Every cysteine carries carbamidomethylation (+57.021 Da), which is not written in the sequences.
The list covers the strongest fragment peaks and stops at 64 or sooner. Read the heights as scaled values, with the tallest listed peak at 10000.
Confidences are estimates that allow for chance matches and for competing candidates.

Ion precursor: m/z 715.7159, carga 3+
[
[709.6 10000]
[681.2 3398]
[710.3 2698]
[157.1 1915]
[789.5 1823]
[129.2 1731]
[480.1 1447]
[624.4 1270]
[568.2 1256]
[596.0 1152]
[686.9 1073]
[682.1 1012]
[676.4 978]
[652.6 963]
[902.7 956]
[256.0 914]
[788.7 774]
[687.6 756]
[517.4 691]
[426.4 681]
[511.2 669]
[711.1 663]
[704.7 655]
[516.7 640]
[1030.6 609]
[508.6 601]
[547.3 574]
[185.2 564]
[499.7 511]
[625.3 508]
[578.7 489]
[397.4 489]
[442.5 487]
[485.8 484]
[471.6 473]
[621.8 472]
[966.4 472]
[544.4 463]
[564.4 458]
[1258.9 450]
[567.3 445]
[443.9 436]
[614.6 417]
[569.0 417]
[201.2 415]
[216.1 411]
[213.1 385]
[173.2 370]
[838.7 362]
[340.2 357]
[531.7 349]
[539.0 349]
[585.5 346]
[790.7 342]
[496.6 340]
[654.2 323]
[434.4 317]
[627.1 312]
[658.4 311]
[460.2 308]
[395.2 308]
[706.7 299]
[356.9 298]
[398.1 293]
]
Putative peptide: [Carbamyl]-IVSTSQEVEVQILEVDSVK
Assignment confidence: 0.90
Alternatives: none
Modified residues: carbamylation on the N-terminus | Share of listed intensity explained: 39% | Protein: 30S ribosomal protein S1 (rpsA, A0A1S1P200) | Protein positions: 331-349 | Protein's organism: Methylorubrum extorquens | Precursor neutral mass: 2144.126 Da
Fragment matches: p-H2O 3+ = 709.6; b1 = 157.1; y7 = 789.5; a1 or y1-H2O = 129.2; y6 = 676.4; y8 = 902.7; b2 = 256.0; b4-H2O = 426.4; y9 = 1030.6; y5 = 547.3; y11 = 1258.9; y7 M+1 = 790.7; y6-H2O = 658.4

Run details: The biological material was derived from Methylorubrum extorquens PA1. Sample conditions: strain: PA1; material: bacterial cells. The proteins underwent trypsin digestion. Acquired on Orbitrap Fusion with HCD. Fragment tolerance: 0.5 m/z.